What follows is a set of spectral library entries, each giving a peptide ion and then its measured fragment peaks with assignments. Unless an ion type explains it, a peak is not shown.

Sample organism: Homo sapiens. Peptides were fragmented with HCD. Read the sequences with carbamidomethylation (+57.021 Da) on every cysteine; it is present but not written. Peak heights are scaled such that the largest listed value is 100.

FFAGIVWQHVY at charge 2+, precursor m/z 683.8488
110.0715 <6> <immonium H>
120.0809 <99> <immonium F>
209.1391 <7> <internal-HV-CO>
237.1343 <18> <internal-HV>
242.1494 <10> <internal-AGI>
266.1249 <4> <internal-QH>
267.1489 <100> <a2+>
276.1344 <10> <internal-FAG>
295.1437 <45> <b2+>
348.1663 <4> <b3-H2O+>
365.1927 <6> <internal-QHV>
366.1806 <8> <b3+>
389.2174 <6> <internal-FAGI>
395.2076 <4> <a4+>
414.2135 <5> <internal-VWQ>
418.2078 <34> <y3+>
423.2020 <12> <b4+>
452.2029 <15> <internal-WQH>
508.2920 <11> <a5+>
528.2516 <5> <y4-H2O+>
529.2405 <7> <y4-NH3+>
536.2864 <5> <b5+>
546.2665 <8> <y4+>
551.2726 <20> <internal-VWQH>
732.3455 <18> <y5+>
831.4133 <20> <y6+>
1001.5189 <13> <y8+>
1072.5571 <23> <y9+>
Confidence in the match: 0.99

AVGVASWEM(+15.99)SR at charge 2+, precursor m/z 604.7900
129.1030 <40> <internal-VG-CO>
143.1186 <62> <a2+>
157.0979 <13> <internal-VG>
159.0922 <20> <immonium W>
171.1136 <42> <b2+>
175.1202 <6> <y1+>
228.1354 <67> <b3+>
262.1526 <6> <y2+>
299.2092 <40> <a4+>
327.2045 <15> <b4+>
409.1868 <8> <y3+>
474.2323 <6> <y4-CH4SO+>
538.2315 <21> <y4+>
660.3130 <10> <y5-CH4SO+>
724.3093 <26> <y5+>
747.3452 <35> <y6-CH4SO+>
811.3427 <64> <y6+>
818.3823 <69> <y7-CH4SO+>
882.3806 <100> <y7+>
974.4720 <43> <y9-CH4SO+>
1038.4729 <55> <y9+>
Confidence in the match: 0.99

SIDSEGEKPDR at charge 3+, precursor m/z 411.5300
158.0928 <3> <y1-NH3+>
173.1286 <100> <a2+>
175.0716 <8> <internal-DS-CO>
175.1191 <37> <y1+>
185.0559 <6> <internal-DS-H2O>
187.0710 <3> <internal-EG>
201.1234 <8> <b2+>
203.0666 <7> <internal-DS>
351.1827 <6> <y6++>
387.1988 <35> <y3+>
406.6991 <4> <y7-H2O++>
459.2234 <10> <y8++>
507.7272 <4> <y9-H2O++>
508.2265 <4> <y9-H2O++ 13C>
515.2939 <19> <y4+>
516.7348 <17> <y9++>
644.3354 <5> <y5+>
701.3580 <25> <y6+>
830.4022 <6> <y7+>
Confidence in the match: 0.99

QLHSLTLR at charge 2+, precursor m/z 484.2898
110.0720 <34> <immonium H>
158.0930 <4> <y1-NH3+>
175.1195 <17> <y1+>
214.1557 <17> <a2+>
224.1401 <30> <b2-H2O+>
225.0993 <7> <internal-HS>
251.1511 <3> <internal-LH>
271.1775 <3> <y2-NH3+>
288.2037 <4> <y2+>
354.7122 <25> <y6-H2O++>
361.1995 <7> <b3-H2O+>
362.1828 <17> <b3-NH3+>
363.7175 <51> <y6++>
372.2251 <3> <y3-NH3+>
379.2093 <5> <b3+>
389.2518 <14> <y3+>
420.2603 <4> <y7++>
449.2144 <7> <b4-NH3+>
475.2839 <49> <p-H2O++>
475.7780 <63> <p-NH3++>
502.3362 <24> <y4+>
571.3583 <5> <y5-H2O+>
589.3689 <100> <y5+>
708.4167 <6> <y6-H2O+>
709.4063 <5> <y6-NH3+>
726.4278 <90> <y6+>
839.5104 <3> <y7+>
Confidence in the match: 0.99

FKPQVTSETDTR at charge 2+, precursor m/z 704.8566
120.0813 <2> <immonium F>
175.1193 <2> <y1+>
198.1244 <2> <internal-PQ-CO>
226.1187 <33> <internal-PQ>
276.1676 <83> <b2+>
325.1861 <14> <internal-PQV>
426.2334 <3> <internal-PQVT>
475.2196 <3> <y4-NH3+>
492.2430 <2> <y4+>
509.7429 <2> <y9-H2O++>
558.7637 <10> <b10-NH3++>
567.2758 <90> <b10++>
583.3233 <2> <b5-NH3+>
600.3508 <2> <b5+>
631.3198 <8> <y11++>
708.3173 <11> <y6+>
809.3636 <31> <y7+>
908.4327 <37> <y8+>
1036.4863 <12> <y9+>
1115.5354 <6> <b10-H2O+>
1133.5431 <100> <b10+>
Confidence in the match: 0.99